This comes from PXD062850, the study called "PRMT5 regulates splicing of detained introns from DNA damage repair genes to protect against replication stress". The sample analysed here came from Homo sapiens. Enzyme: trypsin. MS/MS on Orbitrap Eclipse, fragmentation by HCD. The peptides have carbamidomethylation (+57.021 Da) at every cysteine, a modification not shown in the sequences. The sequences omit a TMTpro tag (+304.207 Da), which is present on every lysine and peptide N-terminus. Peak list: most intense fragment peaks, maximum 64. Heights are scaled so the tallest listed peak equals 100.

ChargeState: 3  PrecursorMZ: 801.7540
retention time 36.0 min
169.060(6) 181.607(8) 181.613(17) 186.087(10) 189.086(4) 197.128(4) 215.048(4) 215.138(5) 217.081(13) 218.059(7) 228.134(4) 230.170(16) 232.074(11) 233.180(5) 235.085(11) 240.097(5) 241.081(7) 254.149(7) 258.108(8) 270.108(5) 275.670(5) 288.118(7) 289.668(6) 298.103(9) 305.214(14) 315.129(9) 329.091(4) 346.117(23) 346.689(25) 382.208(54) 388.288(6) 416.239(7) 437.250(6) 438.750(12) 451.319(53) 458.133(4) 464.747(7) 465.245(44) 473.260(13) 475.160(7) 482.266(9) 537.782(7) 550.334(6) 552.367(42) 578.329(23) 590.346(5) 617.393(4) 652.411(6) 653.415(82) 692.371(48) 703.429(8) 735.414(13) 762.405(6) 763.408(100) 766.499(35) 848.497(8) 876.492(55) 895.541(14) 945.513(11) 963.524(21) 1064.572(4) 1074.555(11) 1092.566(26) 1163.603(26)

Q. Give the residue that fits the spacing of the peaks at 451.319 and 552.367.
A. Taking the difference yields 101.048, in agreement with threonine (T), residue mass 101.048.

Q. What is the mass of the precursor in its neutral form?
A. Evaluating 3 × (m/z − 1.00728) gives 2402.240 Da.

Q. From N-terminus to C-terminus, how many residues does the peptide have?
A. A total of 16 residues.

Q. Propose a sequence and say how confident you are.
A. CINALSEACGQEITTK
Confidence: high
Other possibilities: none

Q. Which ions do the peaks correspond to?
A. 451.319: y1; 552.367: y2; 653.415: y3; 766.499: y4; 895.541: y5; 465.245: b1; 578.329: b2; 692.371: b3; 763.408: b4; 876.492: b5; 963.524: b6; 1092.566: b7; 1163.603: b8; 945.513: b6-H2O; 1074.555: b7-H2O; 437.250: a1; 550.334: a2; 735.414: a4; 848.497: a5; 1064.572: a7; 186.087: internal NA; 189.086: internal SE-CO; 197.128: internal IT-H2O; 215.138: internal IT; 217.081: internal SE; 218.059: internal CG; 228.134: internal IN; 232.074: internal AC; 240.097: internal QE-H2O; 258.108: internal QE; 270.108: internal SEA-H2O; 288.118: internal SEA; 315.129: internal GQE; 346.117: internal CGQ; 475.160: internal CGQE; 305.214: whole tag

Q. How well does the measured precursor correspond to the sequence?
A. m/z calculated: 801.7550. Resulting error: -1.2 ppm.

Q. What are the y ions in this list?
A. y1, y2, y3, y4 and y5.